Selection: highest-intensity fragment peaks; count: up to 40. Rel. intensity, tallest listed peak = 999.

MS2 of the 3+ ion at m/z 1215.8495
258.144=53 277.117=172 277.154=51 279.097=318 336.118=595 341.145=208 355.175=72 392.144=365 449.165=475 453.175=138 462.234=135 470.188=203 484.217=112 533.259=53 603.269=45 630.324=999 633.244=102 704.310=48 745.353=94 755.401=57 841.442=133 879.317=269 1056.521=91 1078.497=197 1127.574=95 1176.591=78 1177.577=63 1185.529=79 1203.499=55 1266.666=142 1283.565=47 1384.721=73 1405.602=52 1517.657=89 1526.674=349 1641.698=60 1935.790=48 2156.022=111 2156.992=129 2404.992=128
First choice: [Acetyl]-AYDGYPQDEYMDPEDEWDREQLLDPAWEK
Conf.: good
Close rivals: none
Formula: C162H221N37O58S; Precursor mass error: +1.8 ppm; Bond coverage: 9 of 28; Source protein: F-actin cross-linking protein (DPMN_090261, A0A9D4KXE1); Observed mass: 3644.527 Da; Residues whose order the peaks leave open: A1-Y2, P6-D12, P13-D18, R19-L23, P25-A26, W27-K29
Labelled peaks: 258.144 is y2-H2O, 277.117 is b2, 279.097 is internal YD, 336.118 is internal YDG, 341.145 is internal PQD, 355.175 is internal PAW, 392.144 is b3, 449.165 is b4, 462.234 is y3, 470.188 is internal PQDE, 484.217 is internal PAWE, 630.324 is y5, 745.353 is y6, 1078.497 is y17 2+, 1384.721 is y11, 1517.657 is y24 2+

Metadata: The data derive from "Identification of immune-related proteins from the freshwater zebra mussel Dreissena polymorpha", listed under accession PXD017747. Sampled organism(s): Dreissena polymorpha. Digested with trypsin. The mass spectrometer was Q Exactive HF.